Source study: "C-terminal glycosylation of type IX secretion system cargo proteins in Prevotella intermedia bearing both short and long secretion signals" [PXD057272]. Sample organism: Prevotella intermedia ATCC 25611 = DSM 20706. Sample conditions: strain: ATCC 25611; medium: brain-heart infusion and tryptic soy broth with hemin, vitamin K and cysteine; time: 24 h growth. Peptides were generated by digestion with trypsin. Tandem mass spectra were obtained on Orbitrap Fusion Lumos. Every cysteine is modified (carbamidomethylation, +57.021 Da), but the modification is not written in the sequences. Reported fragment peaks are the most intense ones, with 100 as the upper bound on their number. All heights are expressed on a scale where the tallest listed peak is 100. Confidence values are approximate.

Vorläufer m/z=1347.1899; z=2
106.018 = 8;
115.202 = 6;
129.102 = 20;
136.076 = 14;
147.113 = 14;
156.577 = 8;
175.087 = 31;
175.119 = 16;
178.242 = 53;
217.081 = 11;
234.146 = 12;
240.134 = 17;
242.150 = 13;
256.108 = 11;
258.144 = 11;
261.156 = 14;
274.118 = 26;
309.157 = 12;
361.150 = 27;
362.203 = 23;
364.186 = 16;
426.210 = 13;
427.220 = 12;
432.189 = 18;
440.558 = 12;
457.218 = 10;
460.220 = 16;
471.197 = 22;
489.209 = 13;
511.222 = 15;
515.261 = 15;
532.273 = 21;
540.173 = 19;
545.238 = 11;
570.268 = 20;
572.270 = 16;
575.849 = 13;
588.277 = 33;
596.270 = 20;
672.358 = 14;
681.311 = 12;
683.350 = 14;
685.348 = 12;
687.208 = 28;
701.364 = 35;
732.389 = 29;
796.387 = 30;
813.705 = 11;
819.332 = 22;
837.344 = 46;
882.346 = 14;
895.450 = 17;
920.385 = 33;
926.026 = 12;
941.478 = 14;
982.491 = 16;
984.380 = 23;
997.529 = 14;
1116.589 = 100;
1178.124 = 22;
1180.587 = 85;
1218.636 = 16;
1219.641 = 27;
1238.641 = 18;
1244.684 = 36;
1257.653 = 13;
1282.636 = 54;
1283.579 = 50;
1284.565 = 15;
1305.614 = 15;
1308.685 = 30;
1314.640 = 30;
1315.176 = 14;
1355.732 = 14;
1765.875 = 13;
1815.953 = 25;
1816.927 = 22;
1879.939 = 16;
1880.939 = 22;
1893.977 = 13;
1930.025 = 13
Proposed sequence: VSAW[+15.9949]AGIINSELQKPTSVSLSM[+15.9949]TNK
Match probability: 75%
Precursor neutral mass: 2692.365 Da
Peak annotations:
| m/z | ion |
|---|---|
| 129.102 | y1-H2O |
| 147.113 | y1 |
| 240.134 | b3-H2O |
| 242.150 | internal-AGI |
| 258.144 | b3 |
| 261.156 | y2 |
| 361.150 | internal-SAW[+15.9949] |
| 362.203 | y3 |
| 432.189 | internal-SAW[+15.9949]A |
| 460.220 | b4 |
| 532.273 | y5-CH4SO |
| 570.268 | b6-H2O |
| 588.277 | b6 |
| 596.270 | y5 |
| 683.350 | b7-H2O |
| 701.364 | b7 |
| 732.389 | y7-CH4SO |
| 796.387 | y7 |
| 895.450 | y8 |
| 982.491 | y9 |
| 1116.589 | y11-CH4SO |
| 1180.587 | y11 |
| 1218.636 | y22++ |
| 1244.684 | y12-CH4SO |
| 1257.653 | b12 |
| 1308.685 | y12 |
| 1815.953 | y17-CH4SO |
| 1879.939 | y17 |
| 1880.939 | y17 13C |